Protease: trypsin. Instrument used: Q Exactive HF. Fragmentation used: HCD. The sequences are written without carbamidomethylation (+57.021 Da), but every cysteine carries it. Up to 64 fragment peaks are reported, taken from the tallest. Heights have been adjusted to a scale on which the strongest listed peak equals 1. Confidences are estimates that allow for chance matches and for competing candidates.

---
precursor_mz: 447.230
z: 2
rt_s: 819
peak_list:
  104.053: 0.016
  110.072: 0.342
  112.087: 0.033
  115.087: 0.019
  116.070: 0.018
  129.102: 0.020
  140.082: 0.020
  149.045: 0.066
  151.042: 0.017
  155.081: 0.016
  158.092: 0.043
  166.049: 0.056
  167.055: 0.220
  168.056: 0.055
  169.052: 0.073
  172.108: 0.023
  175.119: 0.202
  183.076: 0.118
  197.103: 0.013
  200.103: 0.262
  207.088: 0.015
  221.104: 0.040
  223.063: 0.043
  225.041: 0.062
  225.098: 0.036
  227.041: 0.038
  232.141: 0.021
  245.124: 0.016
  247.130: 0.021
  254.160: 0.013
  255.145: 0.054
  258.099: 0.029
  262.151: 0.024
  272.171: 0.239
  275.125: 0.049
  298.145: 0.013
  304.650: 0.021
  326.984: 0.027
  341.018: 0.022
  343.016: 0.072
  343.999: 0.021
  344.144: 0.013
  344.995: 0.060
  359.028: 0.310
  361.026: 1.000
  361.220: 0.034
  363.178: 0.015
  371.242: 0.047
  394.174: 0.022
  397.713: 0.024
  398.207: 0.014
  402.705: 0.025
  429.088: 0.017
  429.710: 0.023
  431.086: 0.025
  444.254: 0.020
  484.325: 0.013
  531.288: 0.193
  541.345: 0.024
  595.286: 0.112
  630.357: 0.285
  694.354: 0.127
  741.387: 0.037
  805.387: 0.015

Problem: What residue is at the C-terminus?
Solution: That is arginine (R).

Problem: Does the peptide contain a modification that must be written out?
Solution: The answer is yes: oxidation on M5.

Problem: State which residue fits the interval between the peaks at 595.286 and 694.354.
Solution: The separation is 99.068, consistent with valine (V) at residue mass 99.068.

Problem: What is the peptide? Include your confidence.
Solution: AQVSM(+15.99)VSR, almost certain

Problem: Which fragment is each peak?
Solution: 104.053 [Imm-M], 112.087 [Imm-R-NH3], 158.092 [y1-NH3], 172.108 [a2], 175.119 [y1], 183.076 [b2-NH3], 200.103 [b2], 245.124 [y2-NH3], 262.151 [y2], 298.145 [y5 2+], 361.220 [y3], 402.705 [y7-H2O 2+], 444.254 [y4-CH4SO], 531.288 [y5-CH4SO], 595.286 [y5], 630.357 [y6-CH4SO], 694.354 [y6], 805.387 [y7-NH3]

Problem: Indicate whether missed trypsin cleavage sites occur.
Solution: None.